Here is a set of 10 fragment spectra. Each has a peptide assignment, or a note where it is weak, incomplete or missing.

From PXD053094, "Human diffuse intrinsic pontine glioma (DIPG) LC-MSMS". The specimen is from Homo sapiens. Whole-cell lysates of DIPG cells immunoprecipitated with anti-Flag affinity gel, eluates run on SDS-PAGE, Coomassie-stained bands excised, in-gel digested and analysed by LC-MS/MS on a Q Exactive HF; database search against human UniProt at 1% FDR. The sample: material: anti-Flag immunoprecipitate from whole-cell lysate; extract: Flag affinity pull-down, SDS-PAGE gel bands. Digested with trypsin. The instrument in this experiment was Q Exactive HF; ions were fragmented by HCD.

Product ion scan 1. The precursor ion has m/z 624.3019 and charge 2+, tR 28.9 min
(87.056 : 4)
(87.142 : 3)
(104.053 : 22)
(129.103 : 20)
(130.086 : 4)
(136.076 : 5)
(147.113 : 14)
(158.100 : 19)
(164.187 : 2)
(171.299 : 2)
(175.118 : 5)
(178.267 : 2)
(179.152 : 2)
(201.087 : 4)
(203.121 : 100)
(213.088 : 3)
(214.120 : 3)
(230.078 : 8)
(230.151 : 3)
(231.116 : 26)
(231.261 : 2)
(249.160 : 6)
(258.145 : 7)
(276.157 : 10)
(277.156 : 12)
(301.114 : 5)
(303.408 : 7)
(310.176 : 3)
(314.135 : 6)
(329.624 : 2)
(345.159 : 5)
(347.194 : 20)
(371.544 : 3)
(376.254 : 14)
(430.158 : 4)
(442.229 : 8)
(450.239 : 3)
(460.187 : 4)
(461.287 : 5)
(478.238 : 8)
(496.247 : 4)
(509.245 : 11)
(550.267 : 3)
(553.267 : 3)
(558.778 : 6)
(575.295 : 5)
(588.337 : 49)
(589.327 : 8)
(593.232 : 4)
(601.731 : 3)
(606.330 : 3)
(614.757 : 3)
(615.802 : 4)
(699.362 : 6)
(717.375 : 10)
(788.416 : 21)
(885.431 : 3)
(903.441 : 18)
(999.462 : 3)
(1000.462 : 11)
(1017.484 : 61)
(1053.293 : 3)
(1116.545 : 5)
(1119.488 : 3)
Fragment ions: {"y1": 147.11, "y3": 376.25, "y5": 588.34, "y6": 717.38, "y7": 788.42, "y8": 903.44, "y9": 1017.48, "y9²⁺": 509.25, "y10": 1116.55, "y10²⁺": 558.78, "b2": 231.12, "b3": 345.16, "b4": 460.19, "y1-H2O": 129.10, "y1-NH3": 130.09, "y6-H2O": 699.36, "y8-H2O": 885.43, "y9-H2O": 999.46, "y9-NH3": 1000.46, "y10-NH3²⁺": 550.27, "a2": 203.12, "internal AE": 201.09, "internal PD": 213.09, "internal VN": 214.12, "internal ND": 230.08, "internal TK": 230.15, "internal NDA": 301.11, "internal PDT": 314.14, "internal NDAE": 430.16, "internal PDTK": 442.23, "immonium N": 87.06, "immonium M": 104.05}
Possible peptides:
1. MVNDAEPDTKK, 99%
Chemical formula: C51H86N14O20S | Calculated monoisotopic mass: 1246.5864 Da | Error: +2.3 ppm | Source protein: ATP-dependent RNA helicase DDX18 (DDX18, Q9NVP1) | Protein positions: 117-127 | Residues the ladder does not order: P7-D8, T9-K10

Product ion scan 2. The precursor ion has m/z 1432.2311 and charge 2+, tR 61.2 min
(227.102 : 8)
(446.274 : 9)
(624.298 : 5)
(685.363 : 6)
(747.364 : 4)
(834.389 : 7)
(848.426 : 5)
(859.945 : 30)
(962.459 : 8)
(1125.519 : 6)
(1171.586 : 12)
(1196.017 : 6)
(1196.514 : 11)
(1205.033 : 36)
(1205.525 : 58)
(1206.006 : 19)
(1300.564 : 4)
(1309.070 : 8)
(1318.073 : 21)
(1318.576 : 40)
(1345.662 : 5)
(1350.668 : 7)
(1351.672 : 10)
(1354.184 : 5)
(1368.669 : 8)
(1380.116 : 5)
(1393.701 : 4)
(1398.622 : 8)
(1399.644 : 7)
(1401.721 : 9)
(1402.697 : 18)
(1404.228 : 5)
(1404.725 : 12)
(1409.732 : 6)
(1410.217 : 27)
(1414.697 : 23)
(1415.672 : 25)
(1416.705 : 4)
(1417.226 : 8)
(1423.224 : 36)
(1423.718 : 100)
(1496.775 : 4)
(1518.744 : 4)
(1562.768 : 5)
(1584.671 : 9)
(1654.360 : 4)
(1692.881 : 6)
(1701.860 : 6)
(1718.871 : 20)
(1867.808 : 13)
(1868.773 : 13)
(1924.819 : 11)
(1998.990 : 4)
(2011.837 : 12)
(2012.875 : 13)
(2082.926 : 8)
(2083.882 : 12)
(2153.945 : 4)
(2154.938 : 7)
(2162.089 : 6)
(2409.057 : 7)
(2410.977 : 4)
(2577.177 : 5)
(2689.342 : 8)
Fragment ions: {"y9": 1171.59, "b6": 685.36, "b7": 848.43, "b12": 1350.67, "b15": 1692.88, "b23": 2689.34, "y11-NH3": 1409.73, "y12-NH3": 1496.78, "y17-NH3": 1998.99, "y18-NH3": 2162.09, "b14-H2O": 1518.74, "precursor-H2O²⁺": 1423.22, "precursor-NH3²⁺": 1423.72, "b12 13C": 1351.67}
Possible peptides:
1. LGYTHLYSSTQVSVRPLQHTQYER, 60%
2. anything else, 40%

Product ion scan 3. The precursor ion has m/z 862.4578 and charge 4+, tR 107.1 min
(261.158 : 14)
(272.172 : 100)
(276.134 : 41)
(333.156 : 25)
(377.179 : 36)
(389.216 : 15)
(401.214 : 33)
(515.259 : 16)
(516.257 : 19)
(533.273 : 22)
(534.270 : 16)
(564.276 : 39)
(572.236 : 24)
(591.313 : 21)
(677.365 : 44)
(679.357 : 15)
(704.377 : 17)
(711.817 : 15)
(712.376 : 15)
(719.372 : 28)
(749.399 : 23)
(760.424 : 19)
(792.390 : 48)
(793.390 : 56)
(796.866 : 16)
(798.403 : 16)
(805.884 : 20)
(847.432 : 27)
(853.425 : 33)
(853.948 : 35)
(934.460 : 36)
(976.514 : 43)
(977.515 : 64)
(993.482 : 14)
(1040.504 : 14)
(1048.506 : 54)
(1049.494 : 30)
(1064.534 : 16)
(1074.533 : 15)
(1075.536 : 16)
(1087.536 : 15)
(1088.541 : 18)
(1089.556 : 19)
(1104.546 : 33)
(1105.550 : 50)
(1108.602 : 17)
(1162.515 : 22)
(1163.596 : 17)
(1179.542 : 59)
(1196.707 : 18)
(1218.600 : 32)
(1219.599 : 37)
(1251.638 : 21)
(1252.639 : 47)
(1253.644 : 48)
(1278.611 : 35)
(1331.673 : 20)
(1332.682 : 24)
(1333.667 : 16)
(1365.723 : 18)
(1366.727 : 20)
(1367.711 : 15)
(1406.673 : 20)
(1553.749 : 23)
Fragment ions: {"y3": 377.18, "y5": 591.31, "y6": 719.37, "y7": 847.43, "y8": 934.46, "y9": 1048.51, "y10": 1179.54, "y11": 1278.61, "y12": 1406.67, "y13": 1553.75, "y10-NH3": 1162.52, "b14-NH3²⁺": 760.42, "internal LFQ": 389.22}
Possible peptides:
1. VLHIVNFNTSVQALMLLFQVMNSQQTISDR, 90%
Chemical formula: C152H248N42O45S2 | Calculated monoisotopic mass: 3445.7850 Da | Error: +5.0 ppm | Source protein: CCAAT/enhancer-binding protein zeta (CEBPZ, Q03701) | Protein positions: 514-543 | Residues the ladder does not order: V1-L17, T26-I27, S28-R30

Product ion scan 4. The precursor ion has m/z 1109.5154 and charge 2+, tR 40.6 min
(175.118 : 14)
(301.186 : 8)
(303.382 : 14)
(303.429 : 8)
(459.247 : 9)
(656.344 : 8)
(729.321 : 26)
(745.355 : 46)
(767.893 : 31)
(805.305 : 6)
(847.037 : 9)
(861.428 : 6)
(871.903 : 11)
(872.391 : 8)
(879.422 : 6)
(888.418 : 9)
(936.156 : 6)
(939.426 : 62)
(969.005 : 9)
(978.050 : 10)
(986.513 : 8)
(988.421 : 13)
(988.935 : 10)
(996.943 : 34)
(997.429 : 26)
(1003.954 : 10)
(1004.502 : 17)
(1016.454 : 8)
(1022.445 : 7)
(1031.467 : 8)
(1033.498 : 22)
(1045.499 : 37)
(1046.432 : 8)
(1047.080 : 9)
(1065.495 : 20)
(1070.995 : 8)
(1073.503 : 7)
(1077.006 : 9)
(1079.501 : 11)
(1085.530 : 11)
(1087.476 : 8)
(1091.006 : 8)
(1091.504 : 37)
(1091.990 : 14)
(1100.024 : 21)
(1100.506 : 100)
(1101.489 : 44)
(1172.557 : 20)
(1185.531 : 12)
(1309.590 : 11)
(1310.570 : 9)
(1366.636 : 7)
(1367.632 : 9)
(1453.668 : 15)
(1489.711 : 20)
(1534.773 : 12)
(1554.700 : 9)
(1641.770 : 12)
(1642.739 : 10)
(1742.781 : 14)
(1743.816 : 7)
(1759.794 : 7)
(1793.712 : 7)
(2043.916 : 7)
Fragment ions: {"y1": 175.12, "y3": 459.25, "y7": 879.42, "y9": 1033.50, "y13": 1489.71, "y13²⁺": 745.36, "y16²⁺": 939.43, "y17²⁺": 996.94, "b6": 729.32, "b10": 1185.53, "b16": 1759.79, "b18": 2043.92, "b18²⁺": 1022.45, "y17-NH3²⁺": 988.42, "precursor-H2O²⁺": 1100.51}
Possible peptides:
1. KPDSWDGNREPGPGHEHFR, 90%
Chemical formula: C96H136N32O30 | Calculated monoisotopic mass: 2217.0100 Da | Error: +2.8 ppm | Source protein: pre-mRNA 3' end processing protein WDR33 (WDR33, Q9C0J8) | Protein positions: 1178-1196 | Residues the ladder does not order: K1-P2, S4-D6, G7-E10, P11-G12, P13-E16, H17-F18

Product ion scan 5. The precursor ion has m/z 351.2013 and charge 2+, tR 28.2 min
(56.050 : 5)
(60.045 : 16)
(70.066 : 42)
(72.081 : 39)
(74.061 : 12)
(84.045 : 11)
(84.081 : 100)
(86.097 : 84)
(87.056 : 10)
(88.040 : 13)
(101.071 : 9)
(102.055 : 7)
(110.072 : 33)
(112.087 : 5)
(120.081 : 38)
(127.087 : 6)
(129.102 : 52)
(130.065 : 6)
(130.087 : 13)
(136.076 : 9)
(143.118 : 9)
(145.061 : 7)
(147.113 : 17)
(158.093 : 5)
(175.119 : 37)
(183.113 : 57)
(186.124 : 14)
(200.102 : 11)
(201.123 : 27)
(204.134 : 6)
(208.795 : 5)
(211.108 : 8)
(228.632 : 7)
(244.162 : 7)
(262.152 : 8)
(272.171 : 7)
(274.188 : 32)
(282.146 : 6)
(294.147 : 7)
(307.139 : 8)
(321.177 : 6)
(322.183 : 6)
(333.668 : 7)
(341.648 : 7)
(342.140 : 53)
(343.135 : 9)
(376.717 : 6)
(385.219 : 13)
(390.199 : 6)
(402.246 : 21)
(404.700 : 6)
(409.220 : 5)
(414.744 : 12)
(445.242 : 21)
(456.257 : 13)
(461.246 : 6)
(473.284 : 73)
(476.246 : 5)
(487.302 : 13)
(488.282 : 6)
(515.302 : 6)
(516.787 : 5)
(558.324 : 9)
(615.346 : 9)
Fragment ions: {"y1": 147.11, "y2": 204.13, "y5": 445.24, "y1-H2O": 129.10, "y1-NH3": 130.09, "y2-H2O": 186.12, "immonium S": 60.05, "immonium P": 70.07, "immonium Q-NH3": 84.05, "immonium K-NH3": 84.08, "immonium Q": 101.07}
Possible peptides:
1. KQPGSGK, 90%
Chemical formula: C29H52N10O10 | Calculated monoisotopic mass: 700.3868 Da | Error: +1.8 ppm | Source protein: Neuronal pentraxin-1 (NPTX1, Q15818) | Protein positions: 109-115 | Residues the ladder does not order: K1-Q2, P3-S5

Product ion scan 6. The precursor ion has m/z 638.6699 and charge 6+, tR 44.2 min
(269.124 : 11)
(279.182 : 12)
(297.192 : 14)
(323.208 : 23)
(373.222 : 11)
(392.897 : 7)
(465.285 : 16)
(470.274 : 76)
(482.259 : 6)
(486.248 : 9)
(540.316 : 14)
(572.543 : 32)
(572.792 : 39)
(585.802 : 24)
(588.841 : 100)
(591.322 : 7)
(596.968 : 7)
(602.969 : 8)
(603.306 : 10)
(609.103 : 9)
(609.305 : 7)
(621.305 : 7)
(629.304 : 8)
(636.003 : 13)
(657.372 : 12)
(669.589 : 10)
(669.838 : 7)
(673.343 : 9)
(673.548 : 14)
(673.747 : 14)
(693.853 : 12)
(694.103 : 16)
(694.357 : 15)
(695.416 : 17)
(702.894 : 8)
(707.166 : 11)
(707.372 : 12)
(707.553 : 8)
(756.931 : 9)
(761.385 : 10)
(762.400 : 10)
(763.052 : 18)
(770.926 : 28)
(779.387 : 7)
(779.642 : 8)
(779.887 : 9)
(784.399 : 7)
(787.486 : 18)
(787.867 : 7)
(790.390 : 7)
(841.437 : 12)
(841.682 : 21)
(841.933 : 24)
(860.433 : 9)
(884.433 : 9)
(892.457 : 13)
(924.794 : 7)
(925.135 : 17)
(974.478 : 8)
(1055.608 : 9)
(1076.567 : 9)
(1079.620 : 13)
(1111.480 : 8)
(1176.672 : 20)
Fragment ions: {"y3": 373.22, "y4": 470.27, "y6": 695.42, "y10": 1079.62, "y10²⁺": 540.32, "y11": 1176.67, "y11²⁺": 588.84, "y11³⁺": 392.90, "y12²⁺": 657.37, "y23³⁺": 763.05, "y27³⁺": 892.46, "y28³⁺": 924.79, "b3": 297.19, "b5": 465.29, "b8": 787.49, "b11": 1055.61, "b16²⁺": 770.93, "b28³⁺": 884.43, "b3-H2O": 279.18, "b16-NH3²⁺": 762.40, "internal PGN": 269.12, "internal PPK": 323.21, "internal PPSLS": 482.26, "internal PPPGH": 486.25, "internal PPKPGN": 591.32, "y28³⁺ 13C": 925.14}
Possible peptides:
1. KPAPAPPKPGNPPPGHPGGQSSSGTSQHPPSLSPKPPTR, 90%
Chemical formula: C168H264N52O51 | Calculated monoisotopic mass: 3825.9663 Da | Error: +2.5 ppm | Source protein: Rho GTPase-activating protein 17 (ARHGAP17, Q68EM7) | Protein positions: 635-673 | Residues the ladder does not order: K1-A3, P4-A5, P6-K8, P9-N11, P13-H16, P17-Q27, P30-S33, P34-K35, P37-R39

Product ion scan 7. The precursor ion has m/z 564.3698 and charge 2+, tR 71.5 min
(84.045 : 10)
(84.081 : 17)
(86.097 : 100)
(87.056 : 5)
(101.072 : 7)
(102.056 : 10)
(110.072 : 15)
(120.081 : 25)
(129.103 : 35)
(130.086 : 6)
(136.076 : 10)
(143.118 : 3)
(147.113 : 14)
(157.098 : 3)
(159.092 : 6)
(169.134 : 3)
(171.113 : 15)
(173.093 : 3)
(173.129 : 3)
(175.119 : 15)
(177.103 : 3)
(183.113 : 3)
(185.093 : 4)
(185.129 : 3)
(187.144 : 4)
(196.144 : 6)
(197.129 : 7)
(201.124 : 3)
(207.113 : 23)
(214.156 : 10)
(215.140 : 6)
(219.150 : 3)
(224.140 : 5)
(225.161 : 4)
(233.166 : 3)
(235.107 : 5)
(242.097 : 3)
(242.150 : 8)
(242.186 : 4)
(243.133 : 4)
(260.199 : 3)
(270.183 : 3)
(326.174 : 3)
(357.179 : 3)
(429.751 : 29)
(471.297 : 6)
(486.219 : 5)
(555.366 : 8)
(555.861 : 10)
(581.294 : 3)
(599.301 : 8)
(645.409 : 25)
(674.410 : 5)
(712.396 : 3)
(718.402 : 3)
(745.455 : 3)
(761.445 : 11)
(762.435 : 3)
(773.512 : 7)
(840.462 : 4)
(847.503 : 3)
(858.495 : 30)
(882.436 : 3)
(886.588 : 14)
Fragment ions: {"y1": 175.12, "y5": 645.41, "y7": 886.59, "b2": 242.15, "b2-H2O": 224.14, "b4-H2O²⁺": 233.17, "a1": 101.07, "a2": 214.16, "precursor-H2O²⁺": 555.37, "precursor-NH3²⁺": 555.86, "internal PFIL": 471.30, "immonium Q-NH3": 84.05, "immonium K-NH3": 84.08, "immonium L/I": 86.10, "immonium F": 120.08}
Possible peptides:
1. QIIKPFILR, 90%
Chemical formula: C55H94N14O11 | Calculated monoisotopic mass: 1126.7226 Da | Error: +2.1 ppm | Source protein: SWI/SNF-related matrix-associated actin-dependent regulator of chromatin subfamily A containing DEAD/H box 1 (SMARCAD1, Q9H4L7) | Protein positions: 713-721 | Residues the ladder does not order: Q1-I2, I3-K4, P5-L8

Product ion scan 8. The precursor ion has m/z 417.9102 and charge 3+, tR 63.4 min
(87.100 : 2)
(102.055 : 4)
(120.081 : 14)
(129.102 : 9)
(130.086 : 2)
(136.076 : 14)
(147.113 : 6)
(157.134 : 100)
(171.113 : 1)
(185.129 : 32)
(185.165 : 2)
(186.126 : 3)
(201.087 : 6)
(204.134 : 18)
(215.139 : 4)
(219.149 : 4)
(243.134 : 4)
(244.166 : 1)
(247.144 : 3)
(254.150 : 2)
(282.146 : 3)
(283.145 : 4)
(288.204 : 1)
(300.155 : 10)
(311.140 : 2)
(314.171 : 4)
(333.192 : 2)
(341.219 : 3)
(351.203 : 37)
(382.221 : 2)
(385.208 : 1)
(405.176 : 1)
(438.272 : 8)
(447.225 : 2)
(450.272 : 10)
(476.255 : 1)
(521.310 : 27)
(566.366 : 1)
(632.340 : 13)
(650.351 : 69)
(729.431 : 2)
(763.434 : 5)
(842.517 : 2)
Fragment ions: {"y1": 147.11, "y2": 244.17, "y3": 341.22, "y3²⁺": 171.11, "y4": 438.27, "y5": 566.37, "y6": 729.43, "y7": 842.52, "b2": 311.14, "y1-H2O": 129.10, "y1-NH3": 130.09, "a2": 283.15, "immonium F": 120.08, "immonium Y": 136.08}
Possible peptides:
1. YFVLYKPPPK, 90%
Chemical formula: C65H94N12O13 | Calculated monoisotopic mass: 1250.7063 Da | Error: +1.9 ppm | Source protein: Activating signal cointegrator 1 complex subunit 2 (ASCC2, Q9H1I8) | Protein positions: 36-45 | Residues the ladder does not order: Y1-F2

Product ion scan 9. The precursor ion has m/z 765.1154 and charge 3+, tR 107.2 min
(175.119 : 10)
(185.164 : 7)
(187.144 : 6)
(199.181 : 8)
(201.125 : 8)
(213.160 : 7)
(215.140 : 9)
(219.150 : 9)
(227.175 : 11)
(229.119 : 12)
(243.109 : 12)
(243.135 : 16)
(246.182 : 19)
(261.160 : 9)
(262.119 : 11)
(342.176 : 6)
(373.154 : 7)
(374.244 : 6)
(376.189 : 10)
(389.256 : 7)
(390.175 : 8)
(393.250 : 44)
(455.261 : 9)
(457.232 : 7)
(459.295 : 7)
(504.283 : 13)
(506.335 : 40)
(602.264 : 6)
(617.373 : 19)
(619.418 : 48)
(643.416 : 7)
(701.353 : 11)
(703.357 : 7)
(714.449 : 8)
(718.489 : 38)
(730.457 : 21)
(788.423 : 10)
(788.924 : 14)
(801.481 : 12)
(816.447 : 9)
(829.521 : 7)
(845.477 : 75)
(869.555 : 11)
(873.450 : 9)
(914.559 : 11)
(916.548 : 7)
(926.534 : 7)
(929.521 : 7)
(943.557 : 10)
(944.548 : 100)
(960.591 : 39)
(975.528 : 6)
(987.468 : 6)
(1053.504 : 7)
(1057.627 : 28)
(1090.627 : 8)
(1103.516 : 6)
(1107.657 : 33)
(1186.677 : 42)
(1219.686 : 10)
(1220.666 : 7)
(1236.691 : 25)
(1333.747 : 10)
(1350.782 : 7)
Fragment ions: {"y2": 246.18, "y3": 393.25, "y4": 506.34, "y5": 619.42, "y6": 718.49, "y8": 960.59, "y9": 1107.66, "y10": 1236.69, "b3": 389.26, "b4": 504.28, "b5": 617.37, "b6": 730.46, "b7": 845.48, "b8": 944.55, "b9": 1057.63, "b10": 1186.68, "b11": 1333.75, "b13²⁺": 788.42, "y7-NH3": 829.52, "y8-NH3": 943.56, "y9-NH3": 1090.63, "y10-NH3": 1219.69, "b8-H2O": 926.53, "a8": 916.55, "internal VL-CO": 185.16, "internal LL-CO": 199.18, "internal DL-CO": 201.13, "internal VL": 213.16, "internal LE-CO": 215.14, "internal LL": 227.18, "internal DL": 229.12, "internal NQ": 243.11, "internal LE": 243.14, "internal LF": 261.16, "internal FN": 262.12, "internal NQV": 342.18, "internal IIF": 374.24, "internal LFD": 376.19, "internal FNQ": 390.18, "internal NQVI": 455.26, "internal DLLD": 457.23, "b13²⁺ 13C": 788.92}
Possible peptides:
1. KLFDLLDVLEFNQVIIFVK, 99%
Chemical formula: C112H177N23O28 | Calculated monoisotopic mass: 2292.3133 Da | Error: +4.8 ppm | Source protein: ATP-dependent RNA helicase DDX39A (DDX39A, O00148) | Protein positions: 276-294 | Residues the ladder does not order: K1-F3, N12-Q13, V18-K19

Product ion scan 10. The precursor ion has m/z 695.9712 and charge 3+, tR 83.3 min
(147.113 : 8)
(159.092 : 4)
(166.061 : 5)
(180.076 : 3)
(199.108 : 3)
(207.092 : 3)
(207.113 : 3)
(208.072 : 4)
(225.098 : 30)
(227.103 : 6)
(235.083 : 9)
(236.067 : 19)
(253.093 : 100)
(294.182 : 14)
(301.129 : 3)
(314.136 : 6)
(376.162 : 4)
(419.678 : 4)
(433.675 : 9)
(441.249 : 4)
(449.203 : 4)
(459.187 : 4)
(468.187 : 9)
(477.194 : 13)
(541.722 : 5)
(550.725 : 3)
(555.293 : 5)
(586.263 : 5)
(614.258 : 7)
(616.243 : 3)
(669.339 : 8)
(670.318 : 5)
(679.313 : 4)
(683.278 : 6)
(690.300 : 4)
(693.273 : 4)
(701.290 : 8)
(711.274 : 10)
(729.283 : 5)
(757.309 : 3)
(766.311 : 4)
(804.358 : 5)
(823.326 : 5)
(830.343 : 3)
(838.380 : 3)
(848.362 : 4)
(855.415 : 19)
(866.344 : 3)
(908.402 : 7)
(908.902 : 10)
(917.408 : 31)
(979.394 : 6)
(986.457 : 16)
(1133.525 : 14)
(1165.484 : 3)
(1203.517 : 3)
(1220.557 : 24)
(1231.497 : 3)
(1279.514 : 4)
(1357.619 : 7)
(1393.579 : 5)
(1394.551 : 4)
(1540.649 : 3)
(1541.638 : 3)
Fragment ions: {"y1": 147.11, "y2": 294.18, "y3": 441.25, "y4": 555.29, "y5": 669.34, "y6": 855.42, "y7": 986.46, "y8": 1133.53, "y9": 1220.56, "y10": 1357.62, "y10²⁺": 679.31, "y12²⁺": 804.36, "y14²⁺": 917.41, "b2": 253.09, "b6": 729.28, "b7": 866.34, "b7²⁺": 433.68, "b8²⁺": 477.19, "b9²⁺": 550.73, "b10": 1231.50, "b10²⁺": 616.24, "b12²⁺": 766.31, "b13²⁺": 823.33, "y6-NH3": 838.38, "y14-H2O²⁺": 908.40, "y14-NH3²⁺": 908.90, "b2-H2O": 235.08, "b6-H2O": 711.27, "b8-H2O²⁺": 468.19, "b9-H2O²⁺": 541.72, "b12-H2O²⁺": 757.31, "a2": 225.10, "a6": 701.29, "precursor-NH3³⁺": 690.30, "internal PE-CO": 199.11, "internal PE": 227.10, "internal YH": 301.13, "internal PES": 314.14, "internal NNF": 376.16, "internal PESYH": 614.26, "immonium W": 159.09}
Possible peptides:
1. DHPESYHSFMWNNFFK, 99%
Chemical formula: C98H124N24O26S | Calculated monoisotopic mass: 2084.8839 Da | Error: +3.8 ppm | Source protein: Glucosamine-6-phosphate deaminase 1 (GNPDA1, P46926) | Protein positions: 80-95 | Residues the ladder does not order: D1-H2, P3-E4, S5-Y6